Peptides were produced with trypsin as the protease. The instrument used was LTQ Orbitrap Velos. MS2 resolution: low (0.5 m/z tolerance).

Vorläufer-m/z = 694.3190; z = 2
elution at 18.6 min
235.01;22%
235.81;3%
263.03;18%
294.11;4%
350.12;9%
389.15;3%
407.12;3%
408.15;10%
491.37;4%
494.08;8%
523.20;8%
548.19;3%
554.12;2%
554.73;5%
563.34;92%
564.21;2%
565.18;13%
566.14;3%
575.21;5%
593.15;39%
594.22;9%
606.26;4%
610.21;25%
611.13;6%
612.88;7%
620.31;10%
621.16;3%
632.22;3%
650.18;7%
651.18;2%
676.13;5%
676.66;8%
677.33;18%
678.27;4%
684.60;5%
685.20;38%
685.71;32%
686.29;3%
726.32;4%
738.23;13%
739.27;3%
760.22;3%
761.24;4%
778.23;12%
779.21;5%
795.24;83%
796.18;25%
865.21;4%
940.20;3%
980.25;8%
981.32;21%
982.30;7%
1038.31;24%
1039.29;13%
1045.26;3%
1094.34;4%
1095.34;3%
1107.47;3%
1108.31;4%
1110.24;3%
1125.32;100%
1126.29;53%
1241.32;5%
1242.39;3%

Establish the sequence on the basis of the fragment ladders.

Precursor neutral mass is 1386.623 Da (m/z 694.3190, charge state 2+).

y-ion series, C-terminus onward, starting at 19.018 (water plus a proton):
y2 294.11: +275.09 = possibly F + K/Q, or K/Q + M(+15.99) (order not shown)
y3 408.15: +114.04 = N
y4 523.20: +115.05 = D
y5 610.21: +87.01 = S
y6 738.23: +128.02 = K/Q
y7 795.24: +57.01 = G
y8 981.32: +186.08 = W
y9 1038.31: +56.99 = G
y10 1125.32: +87.01 = S
From the end of the y ladder to the whole peptide (MH+): 262.31 = possibly D + F, or D + M(+15.99), or M + M, or V + Y (order not shown)

The b series goes from the N-terminus, and its starting value is a proton (1.007):
b2 263.03: +262.02 = possibly D + F, or D + M(+15.99), or M + M, or V + Y (order not shown)
b3 350.12: +87.09 = S
b4 407.12: +57.00 = G
b5 593.15: +186.03 = W
b6 650.18: +57.03 = G
b7 778.23: +128.05 = K/Q
b8 865.21: +86.98 = S
b9 980.25: +115.04 = D
b10 1094.34: +114.09 = N
b11 1241.32: +146.98 = F
From the final b ion to the whole peptide (MH+ minus water): 128.30 = K/Q

Result: {262.02}SGWG(K/Q)SDNF(K/Q), incomplete where a mass is shown.

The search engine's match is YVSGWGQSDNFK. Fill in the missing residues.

The gap of 262.02 is YV, calculated 262.132.
Its calculated mass is 1386.620 Da, and the precursor gives 1386.623.

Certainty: almost certain, 99%
Ions assigned:
294.11  y2+
408.15  y3+
523.20  y4+
610.21  y5+
738.23  y6+
795.24  y7+
981.32  y8+
1038.31  y9+
1125.32  y10+
563.34  y10++
263.03  b2+
350.12  b3+
407.12  b4+
593.15  b5+
650.18  b6+
778.23  b7+
865.21  b8+
980.25  b9+
1094.34  b10+
1241.32  b11+
1107.47  y10-H2O+
1108.31  y10-NH3+
575.21  b5-H2O+
632.22  b6-H2O+
760.22  b7-H2O+
761.24  b7-NH3+
235.01  a2+
565.18  a5+
685.20  p-H2O++
594.22  b5+ M+1
611.13  y5+ M+1
651.18  b6+ M+1
739.27  y6+ M+1
779.21  b7+ M+1
796.18  y7+ M+1
982.30  y8+ M+1
1039.29  y9+ M+1
1095.34  b10+ M+1
1126.29  y10+ M+1
1242.39  b11+ M+1